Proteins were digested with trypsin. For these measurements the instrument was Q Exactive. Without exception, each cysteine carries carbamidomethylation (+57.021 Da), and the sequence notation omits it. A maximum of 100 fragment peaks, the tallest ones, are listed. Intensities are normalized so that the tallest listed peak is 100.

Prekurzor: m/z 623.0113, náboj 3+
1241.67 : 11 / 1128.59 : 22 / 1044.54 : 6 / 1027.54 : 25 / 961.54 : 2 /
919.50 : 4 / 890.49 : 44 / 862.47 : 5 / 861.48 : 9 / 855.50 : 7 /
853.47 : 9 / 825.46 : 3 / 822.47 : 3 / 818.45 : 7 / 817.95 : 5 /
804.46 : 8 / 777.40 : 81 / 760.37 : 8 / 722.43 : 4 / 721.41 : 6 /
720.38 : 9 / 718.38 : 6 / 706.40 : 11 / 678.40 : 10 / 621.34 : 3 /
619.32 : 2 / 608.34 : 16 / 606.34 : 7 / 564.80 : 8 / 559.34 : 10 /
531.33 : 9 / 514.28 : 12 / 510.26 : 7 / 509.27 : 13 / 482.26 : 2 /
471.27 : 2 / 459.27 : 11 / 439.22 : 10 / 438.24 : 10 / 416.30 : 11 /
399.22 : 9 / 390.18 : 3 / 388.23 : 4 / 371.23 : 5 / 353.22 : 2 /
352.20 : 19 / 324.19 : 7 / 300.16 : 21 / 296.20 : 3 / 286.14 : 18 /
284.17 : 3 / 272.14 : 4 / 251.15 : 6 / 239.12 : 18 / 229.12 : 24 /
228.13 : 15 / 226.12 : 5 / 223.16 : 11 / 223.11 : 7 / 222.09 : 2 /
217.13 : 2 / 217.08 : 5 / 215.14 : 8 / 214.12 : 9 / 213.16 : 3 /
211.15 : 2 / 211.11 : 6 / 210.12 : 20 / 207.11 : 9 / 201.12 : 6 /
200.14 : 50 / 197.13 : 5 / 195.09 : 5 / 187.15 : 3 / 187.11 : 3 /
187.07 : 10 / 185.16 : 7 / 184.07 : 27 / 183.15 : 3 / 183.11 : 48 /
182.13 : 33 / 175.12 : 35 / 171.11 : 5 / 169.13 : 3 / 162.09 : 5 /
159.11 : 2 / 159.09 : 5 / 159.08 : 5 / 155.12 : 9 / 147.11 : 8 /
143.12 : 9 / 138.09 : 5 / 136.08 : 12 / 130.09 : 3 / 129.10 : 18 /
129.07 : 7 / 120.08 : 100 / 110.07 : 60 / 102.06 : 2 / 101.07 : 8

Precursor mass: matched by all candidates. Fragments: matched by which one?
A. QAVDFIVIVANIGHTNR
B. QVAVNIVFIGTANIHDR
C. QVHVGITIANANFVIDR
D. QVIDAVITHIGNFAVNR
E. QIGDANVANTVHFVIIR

Choice D, QVIDAVITHIGNFAVNR. Matching the b and y ions to the spectrum gives 1 for A, 2 for B, 3 for C, 15 for D and 1 for E.

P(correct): 0.99
Explained peaks:
a1: 101.07
Imm-H: 110.07
Imm-F: 120.08
internal AV-CO: 143.12
internal DA-CO: 159.08
internal AV: 171.11
y1: 175.12
internal VI-CO: 185.16
internal DA: 187.07
internal IT-CO: 187.15
internal IT-H2O: 197.13
a2: 200.14
internal ID-CO: 201.12
b2-H2O: 210.12
b2-NH3: 211.11
internal VI: 213.16
internal VN: 214.12
internal IT: 215.14
internal HI-CO: 223.16
b2: 228.13
internal ID: 229.12
internal TH: 239.12
internal HI: 251.15
y2-NH3: 272.14
internal DAV: 286.14
internal IDA: 300.16
b3-NH3: 324.19
internal ITH: 352.20
y3: 388.23
internal GNFA: 390.18
internal VIDA: 399.22
b4-H2O: 438.24
b4-NH3: 439.22
y4: 459.27
b5-H2O: 509.27
b5-NH3: 510.26
y9^2+: 514.28
y10^2+: 564.80
y5: 606.34
b6-H2O: 608.34
y11^2+: 621.34
y13^2+: 706.40
y6: 720.38
y7-NH3: 760.37
y7: 777.40
b8-H2O: 822.47
y16-NH3^2+: 861.48
y8: 890.49
y9: 1027.54
y10: 1128.59
y11: 1241.67